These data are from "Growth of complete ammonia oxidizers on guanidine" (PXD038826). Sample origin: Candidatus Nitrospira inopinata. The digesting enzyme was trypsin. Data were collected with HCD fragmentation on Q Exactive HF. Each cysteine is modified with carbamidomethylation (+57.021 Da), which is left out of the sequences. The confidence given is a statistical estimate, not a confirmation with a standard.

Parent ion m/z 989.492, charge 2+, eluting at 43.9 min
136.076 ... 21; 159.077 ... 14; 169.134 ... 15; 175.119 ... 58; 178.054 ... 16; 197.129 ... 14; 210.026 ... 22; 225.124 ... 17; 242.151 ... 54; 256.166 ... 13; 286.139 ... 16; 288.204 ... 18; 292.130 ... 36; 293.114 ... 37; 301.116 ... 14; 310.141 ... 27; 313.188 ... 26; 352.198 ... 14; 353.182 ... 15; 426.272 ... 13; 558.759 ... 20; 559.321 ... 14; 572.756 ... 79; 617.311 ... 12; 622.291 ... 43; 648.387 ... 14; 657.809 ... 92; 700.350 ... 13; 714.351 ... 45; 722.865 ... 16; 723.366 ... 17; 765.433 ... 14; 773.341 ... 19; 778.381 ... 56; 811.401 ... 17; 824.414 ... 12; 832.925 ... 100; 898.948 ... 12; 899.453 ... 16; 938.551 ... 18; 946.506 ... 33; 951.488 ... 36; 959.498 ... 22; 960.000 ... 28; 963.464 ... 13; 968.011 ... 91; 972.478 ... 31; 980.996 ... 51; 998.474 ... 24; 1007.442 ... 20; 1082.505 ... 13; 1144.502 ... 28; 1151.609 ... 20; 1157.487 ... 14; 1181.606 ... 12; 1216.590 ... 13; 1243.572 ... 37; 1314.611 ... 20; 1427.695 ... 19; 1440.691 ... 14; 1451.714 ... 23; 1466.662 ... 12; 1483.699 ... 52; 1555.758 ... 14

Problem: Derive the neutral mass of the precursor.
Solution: M = (m/z − 1.00728) × 2 = 1976.969 Da.

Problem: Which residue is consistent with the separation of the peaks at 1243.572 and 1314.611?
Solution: The match is alanine (A): gap 71.039, residue mass 71.037.

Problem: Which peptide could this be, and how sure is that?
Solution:
* SAQGDKADSFHVALQLQY	0.99

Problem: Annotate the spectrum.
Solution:
m/z 136.076: imm. Y
m/z 159.077: b2
m/z 292.130: y2-H2O
m/z 293.114: y2-NH3
m/z 301.116: internal-QGD
m/z 310.141: y2
m/z 313.188: internal-ALQ
m/z 426.272: internal-ALQL
m/z 572.756: b11++
m/z 622.291: b12++
m/z 657.809: b13++
m/z 714.351: b14++
m/z 773.341: b8
m/z 778.381: b15++
m/z 898.948: b17++
m/z 899.453: b17++ M+1
m/z 1007.442: b10
m/z 1144.502: b11
m/z 1243.572: b12
m/z 1314.611: b13
m/z 1427.695: b14
m/z 1555.758: b15